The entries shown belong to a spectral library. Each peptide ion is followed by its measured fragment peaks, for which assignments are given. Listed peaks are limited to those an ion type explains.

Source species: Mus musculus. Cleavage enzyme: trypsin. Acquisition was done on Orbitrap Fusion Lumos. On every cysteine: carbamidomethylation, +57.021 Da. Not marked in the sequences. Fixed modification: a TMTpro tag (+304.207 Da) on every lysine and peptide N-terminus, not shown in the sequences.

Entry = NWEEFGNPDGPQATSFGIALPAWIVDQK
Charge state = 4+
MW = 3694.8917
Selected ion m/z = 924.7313
|m/z|Abund %|Annotation|
|---:|---:|---:|
|120.080|37|immonium F|
|159.091|50|immonium W|
|169.097|17|internal PA|
|226.118|15|internal PQ|
|305.214|28|cleaved tag|
|355.176|38|internal PAW|
|419.256|23|b1|
|451.319|86|y1|
|468.259|13|internal LPAW|
|562.350|15|y2-NH3|
|579.377|40|y2|
|605.335|12|b2|
|694.403|63|y3|
|734.378|43|b3|
|793.471|56|y4|
|863.419|60|b4|
|906.554|15|y5|
|1010.487|26|b5|
|1067.507|31|b6|
|1153.556|14|a7|
|1164.527|15|b7-NH3|
|1181.547|100|b7|
|1260.721|35|y8|
|1376.607|13|b9-NH3|
|1393.626|16|b9|
|1450.644|12|b10|
//
P(correct): 0.99

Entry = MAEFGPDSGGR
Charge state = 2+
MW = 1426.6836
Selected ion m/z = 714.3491
|m/z|Abund %|Annotation|
|---:|---:|---:|
|120.080|14|immonium F|
|158.092|14|y1-NH3|
|175.119|29|y1|
|270.108|8|internal GPD|
|272.135|6|y3-NH3|
|305.214|30|cleaved tag|
|359.167|5|y4-NH3|
|376.193|100|y4|
|408.259|7|a1|
|436.254|14|b1|
|474.194|5|y5-NH3|
|507.291|10|b2|
|571.247|7|y6-NH3|
|628.269|9|y7-NH3|
|636.334|20|b3|
|645.294|10|y7|
|783.401|8|b4|
|792.362|21|y8|
|840.423|9|b5|
|992.443|9|y10|
|1427.690|21|precursor|
//
P(correct): 0.99

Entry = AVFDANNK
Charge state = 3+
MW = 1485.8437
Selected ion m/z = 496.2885
|m/z|Abund %|Annotation|
|---:|---:|---:|
|120.080|67|immonium F|
|263.102|13|internal FD|
|305.214|64|cleaved tag|
|348.256|16|a1|
|376.251|83|b1|
|447.324|14|a2|
|451.319|62|y1|
|475.319|100|b2|
|548.335|5|y2-NH3|
|565.362|17|y2|
|622.387|18|b3|
|662.376|9|y3-NH3|
|679.404|5|y3|
|737.414|61|b4|
|808.450|7|b5|
//
P(correct): 0.99

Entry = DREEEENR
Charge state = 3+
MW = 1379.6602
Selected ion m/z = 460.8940
|m/z|Abund %|Annotation|
|---:|---:|---:|
|158.092|24|y1-NH3|
|175.119|86|y1|
|272.135|31|y2-NH3|
|289.162|100|y2|
|305.214|53|cleaved tag|
|418.204|29|y3|
|420.241|23|b1|
|547.247|53|y4|
|658.276|24|y5-H2O|
|676.289|51|y5|
|805.332|63|y6|
|961.432|70|y7|
|1380.666|80|precursor|
//
P(correct): 0.99

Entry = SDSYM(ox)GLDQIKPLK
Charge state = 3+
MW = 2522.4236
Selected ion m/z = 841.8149
|m/z|Abund %|Annotation|
|---:|---:|---:|
|136.075|31|immonium Y|
|305.214|67|cleaved tag|
|392.245|14|b1|
|451.319|72|y1|
|507.273|42|b2|
|564.403|16|y2|
|594.304|21|b3|
|661.455|100|y3|
|729.372|44|a4|
|757.367|29|b4|
|897.426|16|b6-CH4SO|
|1093.756|29|y4|
|1125.534|27|b8-CH4SO|
|1253.597|20|b9-CH4SO|
|1317.873|9|y6-NH3|
//
P(correct): 0.99

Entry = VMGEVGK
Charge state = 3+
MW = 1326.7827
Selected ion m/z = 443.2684
|m/z|Abund %|Annotation|
|---:|---:|---:|
|187.071|8|internal GE|
|189.069|2|internal MG|
|226.163|5|y1++|
|305.214|27|cleaved tag|
|376.287|24|a1|
|404.282|64|b1|
|451.319|33|y1|
|508.341|100|y2|
|535.323|29|b2|
|592.344|43|b3|
|607.409|8|y3|
|693.391|27|a4|
|721.386|56|b4|
//
P(correct): 0.99